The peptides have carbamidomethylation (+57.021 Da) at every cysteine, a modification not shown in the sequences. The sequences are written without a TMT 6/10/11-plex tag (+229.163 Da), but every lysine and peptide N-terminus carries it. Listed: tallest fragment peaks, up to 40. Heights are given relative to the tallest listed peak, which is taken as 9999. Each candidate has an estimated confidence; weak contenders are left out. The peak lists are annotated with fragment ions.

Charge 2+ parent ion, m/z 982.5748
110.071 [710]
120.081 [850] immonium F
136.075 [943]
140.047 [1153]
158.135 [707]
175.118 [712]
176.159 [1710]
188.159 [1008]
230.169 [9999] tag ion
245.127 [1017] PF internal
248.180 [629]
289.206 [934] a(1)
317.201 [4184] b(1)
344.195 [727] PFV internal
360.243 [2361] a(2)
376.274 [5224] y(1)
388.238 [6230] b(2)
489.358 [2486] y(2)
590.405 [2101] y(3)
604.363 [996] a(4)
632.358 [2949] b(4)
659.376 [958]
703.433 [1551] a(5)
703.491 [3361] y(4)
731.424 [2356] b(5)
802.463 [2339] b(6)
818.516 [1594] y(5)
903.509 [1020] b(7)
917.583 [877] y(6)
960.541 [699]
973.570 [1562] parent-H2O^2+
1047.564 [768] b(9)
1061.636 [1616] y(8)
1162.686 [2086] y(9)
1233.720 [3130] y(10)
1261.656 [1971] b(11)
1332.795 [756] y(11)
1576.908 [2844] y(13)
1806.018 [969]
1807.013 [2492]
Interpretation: SAPFVATGSVDLTLK
Reliability: secure
Competing matches: none in contention
PTMs: only the fixed ones
Molecular formula: C84[13C]8H152N18[15N]2O26
Monoisotopic mass: 1963.1396 Da
Share of listed intensity explained: 84%
Order not fixed by the main ion series: P3-F4, G8-S9

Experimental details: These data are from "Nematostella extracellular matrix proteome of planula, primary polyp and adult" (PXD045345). The sample was sourced from Nematostella vectensis. Sample details: material: decellularized mesoglea (extracellular matrix). Enzyme used for proteolysis: trypsin. MS/MS acquired on Q Exactive.